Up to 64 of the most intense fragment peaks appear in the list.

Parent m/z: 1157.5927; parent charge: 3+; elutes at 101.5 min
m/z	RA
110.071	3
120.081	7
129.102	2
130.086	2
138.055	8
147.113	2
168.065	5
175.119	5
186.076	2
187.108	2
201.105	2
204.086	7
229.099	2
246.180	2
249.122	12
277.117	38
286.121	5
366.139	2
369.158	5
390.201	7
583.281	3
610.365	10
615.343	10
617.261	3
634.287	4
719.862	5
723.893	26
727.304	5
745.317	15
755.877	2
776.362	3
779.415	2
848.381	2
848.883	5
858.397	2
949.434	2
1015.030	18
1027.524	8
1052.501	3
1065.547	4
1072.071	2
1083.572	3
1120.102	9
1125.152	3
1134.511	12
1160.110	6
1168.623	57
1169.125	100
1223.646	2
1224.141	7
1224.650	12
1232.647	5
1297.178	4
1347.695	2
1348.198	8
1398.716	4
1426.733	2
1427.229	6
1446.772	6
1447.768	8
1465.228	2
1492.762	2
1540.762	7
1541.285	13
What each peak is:
120.081,immonium F
175.119,y(1)
201.105,internal PM-CO
229.099,internal PM
249.122,a(2)
277.117,b(2)
286.121,internal PMG
390.201,b(3)
583.281,internal PQQTQ
610.365,y(5)
617.261,internal PMGTTE
723.893,y(13)++
776.362,b(7)
779.415,y(14)-NH3++
1015.030,y(18)++
1027.524,y(28)+++
1120.102,y(20)++
1134.511,b(10)
1160.110,y(21)-NH3++
1168.623,y(21)++
1169.125,y(21)++ isotope
1223.646,y(22)-H2O++
1224.141,y(22)-NH3++
1224.650,y(22)-NH3++ isotope
1232.647,y(22)++
1297.178,y(23)++
1347.695,y(24)++
1348.198,y(24)++ isotope
1426.733,y(26)++
1427.229,y(26)++ isotope
1446.772,y(13)
1447.768,y(13) isotope
Best match: FELPMGTTEQPPLPQQTQPPAKQSNNPPLQR via the M+1 peak [very likely, 90%]
PTMs: none
Theoretical neutral mass: 3468.7460 Da
Cleavages seen: 12 of 30
Protein: Cleavage and polyadenylation specificity factor subunit 4 (CPSF4, O95639)
Position in protein: 169-199
Taxon: Homo sapiens
Observed mass: 3469.756 Da (M+1 peak)
Order taken from the database: F1-E2, P4-M5, G6-T7, P12-L13, P14-Q18, P19-N26, P27-Q30

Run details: Origin (species): Homo sapiens. Experimental condition: method: strong cation exchange fractionation; extract: strong cation exchange peptide fraction; fraction: SCX fraction 5. Proteins were cut into peptides with trypsin. Fragmentation technique: HCD.